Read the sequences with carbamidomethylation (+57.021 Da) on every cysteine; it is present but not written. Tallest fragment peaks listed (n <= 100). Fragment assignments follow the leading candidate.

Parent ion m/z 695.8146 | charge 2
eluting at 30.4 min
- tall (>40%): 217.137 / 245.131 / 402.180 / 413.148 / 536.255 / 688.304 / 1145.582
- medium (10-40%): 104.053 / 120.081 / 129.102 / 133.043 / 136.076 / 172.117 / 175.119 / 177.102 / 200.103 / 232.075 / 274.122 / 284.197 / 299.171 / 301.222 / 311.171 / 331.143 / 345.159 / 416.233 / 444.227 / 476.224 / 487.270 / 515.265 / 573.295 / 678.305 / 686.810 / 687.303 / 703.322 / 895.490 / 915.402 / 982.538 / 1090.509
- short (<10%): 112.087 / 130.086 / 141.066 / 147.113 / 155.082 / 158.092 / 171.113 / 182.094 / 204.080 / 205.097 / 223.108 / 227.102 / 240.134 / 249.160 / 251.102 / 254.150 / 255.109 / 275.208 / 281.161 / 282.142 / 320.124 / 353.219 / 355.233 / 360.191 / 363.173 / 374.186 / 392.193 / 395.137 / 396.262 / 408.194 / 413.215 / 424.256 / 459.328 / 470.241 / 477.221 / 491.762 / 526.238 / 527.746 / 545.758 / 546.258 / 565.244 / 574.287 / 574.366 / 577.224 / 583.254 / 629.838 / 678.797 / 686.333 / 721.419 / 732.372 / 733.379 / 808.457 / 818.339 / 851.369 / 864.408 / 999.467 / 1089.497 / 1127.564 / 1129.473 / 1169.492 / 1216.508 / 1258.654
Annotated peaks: imm(M) (104.053), imm(R-NH3) (112.087), imm(F) (120.081), imm(Y) (136.076), y_1-NH3 (158.092), y_1 (175.119), a_2 (177.102), b_2 (205.097), b_3 (320.124), y_3-NH3 (392.193), b_4 (476.224), y_8-NH3++ (527.746), y_8++ (536.255), b_9++ (565.244), parent-H2O++ (686.810), parent-NH3++ (687.303), b_6 (688.304), y_5 (703.322), b_7 (851.369), y_7 (915.402), b_9 (1129.473), y_9-NH3 (1169.492), b_10 (1216.508)
Proposed peptides:
1. GFDRPDYMFSR (99%)
Bonds covered: 7 of 10
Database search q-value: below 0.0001
Protein match: RNA-binding protein lark (NEZAVI_LOCUS15003, A0A9P0MWU7)
Precursor neutral mass: 1389.615 Da

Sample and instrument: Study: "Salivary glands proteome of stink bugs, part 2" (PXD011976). Derived from Nezara viridula. Salivary glands from four mature females dissected, crushed and sonicated in extraction buffer; reduced, alkylated, cleaned up with a 2D Clean-Up Kit, digested in solution with trypsin; LC-MS/MS on Q Exactive Plus, positive ion mode. Recorded for this sample: material: salivary glands; sex and stage: mature female; extract: soluble protein extract, trypsin digest. The protease used was trypsin. The experiment used Q Exactive Plus as its mass spectrometer.